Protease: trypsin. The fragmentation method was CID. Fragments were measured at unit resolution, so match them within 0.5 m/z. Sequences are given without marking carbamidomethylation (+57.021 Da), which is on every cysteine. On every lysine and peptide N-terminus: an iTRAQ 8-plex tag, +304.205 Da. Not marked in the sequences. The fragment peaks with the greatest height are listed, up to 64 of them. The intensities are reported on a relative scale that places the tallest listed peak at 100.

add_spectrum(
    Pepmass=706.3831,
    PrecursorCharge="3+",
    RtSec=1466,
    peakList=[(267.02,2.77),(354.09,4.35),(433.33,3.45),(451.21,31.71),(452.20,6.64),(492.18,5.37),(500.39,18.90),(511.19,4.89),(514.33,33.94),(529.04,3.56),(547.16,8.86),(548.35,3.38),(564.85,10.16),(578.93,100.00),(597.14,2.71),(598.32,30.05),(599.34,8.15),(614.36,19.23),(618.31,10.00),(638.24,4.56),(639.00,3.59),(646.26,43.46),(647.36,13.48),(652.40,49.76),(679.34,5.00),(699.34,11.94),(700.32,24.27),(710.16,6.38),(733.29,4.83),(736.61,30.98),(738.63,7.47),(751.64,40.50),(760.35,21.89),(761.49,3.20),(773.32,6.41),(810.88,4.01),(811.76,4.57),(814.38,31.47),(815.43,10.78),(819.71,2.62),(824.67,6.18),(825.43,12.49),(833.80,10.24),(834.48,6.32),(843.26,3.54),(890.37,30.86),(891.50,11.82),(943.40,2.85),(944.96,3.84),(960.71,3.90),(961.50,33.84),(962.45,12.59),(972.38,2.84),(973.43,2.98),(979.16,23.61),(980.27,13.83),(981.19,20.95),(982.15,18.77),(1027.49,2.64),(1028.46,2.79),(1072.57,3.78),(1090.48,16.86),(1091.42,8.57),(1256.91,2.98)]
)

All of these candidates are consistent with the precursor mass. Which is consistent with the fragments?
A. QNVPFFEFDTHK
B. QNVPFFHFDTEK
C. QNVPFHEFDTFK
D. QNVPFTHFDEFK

Chosen: C (QNVPFHEFDTFK).

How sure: 99%
Assigned peaks: 578.93 (b7++), 652.40 (b8++), 646.26 (b3), 514.33 (b6++), 961.50 (y5), 451.21 (y1), 814.38 (y4), 736.61 (y9++), 890.37 (b5), 598.32 (y2), 700.32 (parent-H2O+++), 760.35 (b10++), 614.36 (y7++), 1090.48 (y6), 647.36 (b3 isotope), 962.45 (y5 isotope), 699.34 (y3), 891.50 (b5 isotope), 815.43 (y4 isotope), 833.80 (b11++ or y11-H2O++), 618.31 (a3), 547.16 (b2), 1091.42 (y6 isotope), 599.34 (y2 isotope), 452.20 (y1 isotope), 548.35 (b2 isotope), 943.40 (y5-H2O), 1027.49 (b6)